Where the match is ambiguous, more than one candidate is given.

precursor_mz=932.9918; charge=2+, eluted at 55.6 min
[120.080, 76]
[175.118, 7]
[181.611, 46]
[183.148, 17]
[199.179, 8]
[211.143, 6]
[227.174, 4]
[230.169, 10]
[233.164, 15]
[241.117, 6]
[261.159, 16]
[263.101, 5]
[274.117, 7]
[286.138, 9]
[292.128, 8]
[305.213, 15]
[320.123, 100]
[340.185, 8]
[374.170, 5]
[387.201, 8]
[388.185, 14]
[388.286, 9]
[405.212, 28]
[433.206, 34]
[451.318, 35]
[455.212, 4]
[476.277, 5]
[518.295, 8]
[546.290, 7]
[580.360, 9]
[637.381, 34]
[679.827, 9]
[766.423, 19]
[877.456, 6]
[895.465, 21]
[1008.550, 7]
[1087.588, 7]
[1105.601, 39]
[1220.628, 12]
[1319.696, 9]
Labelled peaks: 320.12 b3, 120.08 F immonium, 1105.60 y7, 451.32 y1, 637.38 y3, 433.21 b4, 405.21 a4, 895.47 y5, 766.42 y4, 183.15 internal-PI-CO, 261.16 internal-FL, 233.16 internal-FL-CO, 305.21 intact tag, 1220.63 y8, 580.36 y2, 1319.70 y9, 292.13 a3, 518.30 a5, 199.18 internal-LI-CO, 340.19 internal-PIE, 1087.59 y7-H2O, 546.29 b5, 1008.55 y6, 211.14 internal-PI, 877.46 y5-H2O, 263.10 internal-DF, 455.21 internal-DPIE, 227.17 internal-LI
Suggested sequence: GDFLIVDPIEEGEK(tmtpro) (almost certain, 99%)
Formula: C78[13C]7H134N16[15N]2O28; Precursor mass error: -5.4 ppm; Bonds covered: 11 of 13; From protein: Probable RNA-binding protein EIF1AD (EIF1AD, Q8N9N8)

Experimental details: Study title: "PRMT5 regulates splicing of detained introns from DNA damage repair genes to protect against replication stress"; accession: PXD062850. Taxon: Homo sapiens. The study asks why Merkel cell carcinoma cells are sensitive to PRMT5 inhibition. Cells were treated with a PRMT5 inhibitor for 4, 8 or 12 days and profiled by multiplexed TMT proteomics, alongside CRISPR screening and transcriptome analysis of detained intron splicing. Recorded for this sample: material: Merkel cell carcinoma cells. Proteins were cut into peptides with trypsin. Fragmentation: HCD; instrument: Orbitrap Eclipse.